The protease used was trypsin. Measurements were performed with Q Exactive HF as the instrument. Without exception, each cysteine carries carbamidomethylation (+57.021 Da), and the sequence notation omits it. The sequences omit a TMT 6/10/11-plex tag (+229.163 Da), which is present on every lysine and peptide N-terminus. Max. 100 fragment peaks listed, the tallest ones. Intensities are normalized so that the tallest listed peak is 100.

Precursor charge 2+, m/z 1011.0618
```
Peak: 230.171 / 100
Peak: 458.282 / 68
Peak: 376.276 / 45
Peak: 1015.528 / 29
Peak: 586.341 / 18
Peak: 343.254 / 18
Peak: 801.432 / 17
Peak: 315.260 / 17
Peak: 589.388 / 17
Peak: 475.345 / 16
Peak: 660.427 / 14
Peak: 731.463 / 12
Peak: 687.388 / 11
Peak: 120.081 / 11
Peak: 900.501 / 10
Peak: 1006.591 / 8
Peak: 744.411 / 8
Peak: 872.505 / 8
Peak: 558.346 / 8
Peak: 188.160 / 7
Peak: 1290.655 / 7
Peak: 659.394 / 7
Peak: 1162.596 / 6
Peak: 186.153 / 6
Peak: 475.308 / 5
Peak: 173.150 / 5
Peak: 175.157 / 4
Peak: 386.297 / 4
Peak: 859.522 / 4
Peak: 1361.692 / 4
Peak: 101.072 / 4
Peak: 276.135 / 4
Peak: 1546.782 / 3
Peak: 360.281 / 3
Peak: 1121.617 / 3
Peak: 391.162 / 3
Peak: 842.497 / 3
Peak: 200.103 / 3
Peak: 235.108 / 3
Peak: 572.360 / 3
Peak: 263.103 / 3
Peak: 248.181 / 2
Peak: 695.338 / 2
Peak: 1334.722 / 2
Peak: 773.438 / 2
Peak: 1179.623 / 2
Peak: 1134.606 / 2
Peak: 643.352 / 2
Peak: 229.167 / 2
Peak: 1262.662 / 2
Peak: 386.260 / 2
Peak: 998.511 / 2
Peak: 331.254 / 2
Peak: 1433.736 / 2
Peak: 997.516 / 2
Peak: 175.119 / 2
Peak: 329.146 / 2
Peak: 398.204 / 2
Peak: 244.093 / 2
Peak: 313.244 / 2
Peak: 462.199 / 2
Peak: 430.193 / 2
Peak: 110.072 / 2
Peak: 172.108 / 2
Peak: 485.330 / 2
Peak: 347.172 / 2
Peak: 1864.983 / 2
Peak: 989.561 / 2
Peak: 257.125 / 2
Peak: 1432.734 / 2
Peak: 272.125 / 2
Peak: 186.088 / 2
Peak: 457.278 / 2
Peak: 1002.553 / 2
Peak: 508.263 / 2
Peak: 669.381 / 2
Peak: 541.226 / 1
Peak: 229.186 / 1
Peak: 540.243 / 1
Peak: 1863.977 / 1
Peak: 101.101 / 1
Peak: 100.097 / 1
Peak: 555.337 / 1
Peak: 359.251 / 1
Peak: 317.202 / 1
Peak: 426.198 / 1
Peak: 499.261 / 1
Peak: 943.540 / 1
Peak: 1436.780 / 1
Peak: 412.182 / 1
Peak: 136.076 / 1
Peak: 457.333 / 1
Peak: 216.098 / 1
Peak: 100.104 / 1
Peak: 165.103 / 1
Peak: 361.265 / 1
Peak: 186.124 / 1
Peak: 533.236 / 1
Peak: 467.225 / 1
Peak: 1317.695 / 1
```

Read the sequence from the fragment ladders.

A precursor at m/z 1011.0618 with charge 2+ means a neutral mass of 2020.109 Da.

y ladder from the C-terminus, baseline water + proton = 19.018:
y1 376.276: +357.258 = K(+229.16)
y2 475.345: +99.069 = V
y3 589.388: +114.043 = N
y4 660.427: +71.039 = A
y5 731.463: +71.036 = A
y6 859.522: +128.059 = Q
y7 1006.591: +147.069 = F
y8 1121.617: +115.026 = D
y(n) 1334.722: +213.105 = possibly G + R, or N + V
The gap from the last y ion to the whole peptide (MH+) is 686.39, which corresponds to a gap, left open

Starting from a proton (1.007), the b series reads from the N-terminus:
b1 343.254: +342.247 = L/I with the terminal +229.16
b2 458.282: +115.028 = D
b3 586.341: +128.059 = Q
b4 687.388: +101.047 = T
b5 744.411: +57.023 = G
b6 801.432: +57.021 = G
b7 900.501: +99.069 = V
b8 1015.528: +115.027 = D
b9 1162.596: +147.068 = F
b10 1290.655: +128.059 = Q
b11 1361.692: +71.037 = A
b12 1432.734: +71.042 = A
b13 1546.782: +114.048 = N
Interval from the last b ion to the full peptide (MH+ less H2O): 456.32 = possibly K(+229.16) + V

Match = LDQTGGVDFQAANVK, mass (calc.) = 2020.099 Da. The mass differences alone cannot distinguish L from I.

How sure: 99%
Peaks accounted for:
376.276,y1
475.345,y2
589.388,y3
660.427,y4
731.463,y5
859.522,y6
1006.591,y7
1121.617,y8
1334.722,y11
343.254,b1
458.282,b2
586.341,b3
687.388,b4
744.411,b5
801.432,b6
900.501,b7
1015.528,b8
1162.596,b9
1290.655,b10
1361.692,b11
1432.734,b12
1546.782,b13
359.251,y1-NH3
457.333,y2-H2O
572.360,y3-NH3
842.497,y6-NH3
989.561,y7-NH3
1317.695,y11-NH3
669.381,b4-H2O
997.516,b8-H2O
315.260,a1
558.346,a3
659.394,a4
773.438,a6
872.505,a7
1134.606,a9
1262.662,a10
1002.553,p-NH3^2
172.108,QA-CO internal
186.088,AN internal
200.103,QA internal
216.098,TGG internal
235.108,DF-CO internal
244.093,DQ internal
257.125,AAN internal
263.103,DF internal
272.125,GVD internal
276.135,FQ internal
329.146,GGVD internal
347.172,FQA internal
391.162,DFQ internal
462.199,DFQA internal
101.072,imm(Q)
120.081,imm(F)
230.171,tag ion
998.511,b8-H2O M+1
1433.736,b12 M+1